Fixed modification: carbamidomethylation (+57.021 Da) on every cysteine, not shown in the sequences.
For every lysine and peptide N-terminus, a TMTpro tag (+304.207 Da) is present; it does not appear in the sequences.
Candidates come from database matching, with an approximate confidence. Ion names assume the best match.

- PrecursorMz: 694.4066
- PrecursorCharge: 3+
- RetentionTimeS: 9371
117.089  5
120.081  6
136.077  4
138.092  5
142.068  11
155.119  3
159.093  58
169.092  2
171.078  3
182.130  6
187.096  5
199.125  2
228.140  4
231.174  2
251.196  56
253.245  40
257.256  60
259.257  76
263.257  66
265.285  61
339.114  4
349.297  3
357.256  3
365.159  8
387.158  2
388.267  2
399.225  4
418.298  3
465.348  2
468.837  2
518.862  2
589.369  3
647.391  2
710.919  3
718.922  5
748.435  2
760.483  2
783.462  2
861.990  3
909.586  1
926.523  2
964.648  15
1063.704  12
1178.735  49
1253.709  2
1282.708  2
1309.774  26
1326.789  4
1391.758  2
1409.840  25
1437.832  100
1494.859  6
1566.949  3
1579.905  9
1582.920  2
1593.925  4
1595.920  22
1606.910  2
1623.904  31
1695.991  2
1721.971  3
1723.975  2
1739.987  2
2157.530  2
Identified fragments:
m/z 231.174: y2+ +VL
m/z 418.298: b1+ +I
m/z 964.648: b3+ +NK
m/z 1063.704: b4+ +V
m/z 1178.735: b5+ +D
m/z 1309.774: b6+ +M
m/z 1437.832: b7+ +Q
m/z 1623.904: b8+ +W
m/z 861.990: b9++ +V
m/z 710.919: b7-NH3++
m/z 1606.910: b8-NH3+
m/z 1409.840: a7+
m/z 1595.920: a8+
m/z 159.093: imm(W)
First choice: INKVDMQWVQVL (high, 99%)
PTMs: only the fixed ones; Elemental formula: C83[13C]14H159N19[15N]4O24S; Monoisotopic mass: 2080.2000 Da; Matched intensity: 41%; Bond coverage: 9 of 11; Specificity: one end was not made by the enzyme; Residues the ladder does not order: N2-K3, V11-L12

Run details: Sample organism: Cricetulus griseus. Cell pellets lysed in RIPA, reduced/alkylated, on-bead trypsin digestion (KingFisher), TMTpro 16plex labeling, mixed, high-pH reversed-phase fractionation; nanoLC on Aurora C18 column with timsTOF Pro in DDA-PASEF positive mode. Experimental condition: run type: fraction series; strain: CHO-K1 GS; material: cells; extract: tryptic peptides, high pH reversed-phase fraction; fraction: fraction 4. Digest: trypsin. Analysis was carried out on timsTOF Pro.